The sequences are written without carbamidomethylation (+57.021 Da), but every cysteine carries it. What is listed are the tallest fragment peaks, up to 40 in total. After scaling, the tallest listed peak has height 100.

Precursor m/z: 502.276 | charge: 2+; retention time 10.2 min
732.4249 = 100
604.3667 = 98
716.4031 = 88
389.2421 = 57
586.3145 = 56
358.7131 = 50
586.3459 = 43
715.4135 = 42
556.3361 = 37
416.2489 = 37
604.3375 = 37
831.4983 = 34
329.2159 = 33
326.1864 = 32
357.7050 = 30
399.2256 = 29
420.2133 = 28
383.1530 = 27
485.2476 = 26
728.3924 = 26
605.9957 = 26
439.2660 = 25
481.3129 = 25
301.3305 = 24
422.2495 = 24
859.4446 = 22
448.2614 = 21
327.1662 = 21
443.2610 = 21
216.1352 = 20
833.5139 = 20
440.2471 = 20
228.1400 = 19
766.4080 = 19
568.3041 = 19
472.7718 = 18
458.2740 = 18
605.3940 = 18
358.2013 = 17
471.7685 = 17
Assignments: SKI internal 329.22, y6-H2O^2 357.71, y6-NH3^2 358.20, b3-NH3 383.15, y3 389.24, y7^2 416.25, b7-H2O^2 420.21, VQSK internal 443.26, y5-H2O 586.35, y5 604.37, b6 728.39, y6 732.42, y7 831.50
Proposed peptide: [Carbamyl]-EVQSKIEK
How sure: likely
Other contenders: none close

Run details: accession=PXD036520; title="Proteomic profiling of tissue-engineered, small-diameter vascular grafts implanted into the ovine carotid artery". This one is from Ovis aries. The enzyme used for digestion was trypsin. The spectra were recorded on timsTOF Pro.